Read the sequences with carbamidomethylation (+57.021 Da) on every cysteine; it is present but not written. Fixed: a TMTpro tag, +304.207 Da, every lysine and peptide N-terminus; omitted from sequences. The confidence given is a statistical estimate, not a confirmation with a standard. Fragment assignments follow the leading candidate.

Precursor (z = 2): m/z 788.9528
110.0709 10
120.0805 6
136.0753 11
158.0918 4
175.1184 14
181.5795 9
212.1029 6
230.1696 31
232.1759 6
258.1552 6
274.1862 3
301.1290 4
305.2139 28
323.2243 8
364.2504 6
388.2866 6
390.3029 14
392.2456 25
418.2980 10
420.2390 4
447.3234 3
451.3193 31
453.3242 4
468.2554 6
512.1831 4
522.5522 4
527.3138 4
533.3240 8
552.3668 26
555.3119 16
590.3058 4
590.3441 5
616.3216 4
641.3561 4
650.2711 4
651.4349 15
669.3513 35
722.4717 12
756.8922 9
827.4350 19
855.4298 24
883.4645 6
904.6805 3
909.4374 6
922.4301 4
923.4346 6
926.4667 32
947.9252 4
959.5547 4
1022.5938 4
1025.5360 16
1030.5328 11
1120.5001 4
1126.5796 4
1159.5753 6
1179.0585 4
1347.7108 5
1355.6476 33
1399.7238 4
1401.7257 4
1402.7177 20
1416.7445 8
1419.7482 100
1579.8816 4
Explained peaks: 669.3513: b3 | 926.4667: b5 | 451.3193: y1 | 305.2139: cleaved tag | 552.3668: y2 | 392.2456: b1 | 855.4298: b4 | 827.4350: a4 | 1025.5360: b6 | 555.3119: b2 | 651.4349: y3 | 722.4717: y4 | 136.0753: immonium Y | 364.2504: a1 | 909.4374: b5-NH3 | 527.3138: a2 | 641.3561: a3 | 1126.5796: b7 | 1022.5938: y6
First choice: SYNWAVTK [0.99]
Formula: C61[13C]14H115N13[15N]4O19
Theoretical neutral mass: 1575.8906 Da
Precursor error: +0.3 ppm
Bonds covered: 7 of 7
From protein: Small ribosomal subunit protein mS26 (Mrps26, Q80ZS3)
Residues: 186-193
Neutral mass: 1575.891 Da

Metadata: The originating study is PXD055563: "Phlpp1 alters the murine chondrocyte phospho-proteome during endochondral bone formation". Source species: Mus musculus. Conditions of this sample: material: chondrocytes; extract: total protein (unenriched); fraction: 04. Cleavage enzyme: trypsin. Acquisition instrument: Orbitrap Fusion Lumos.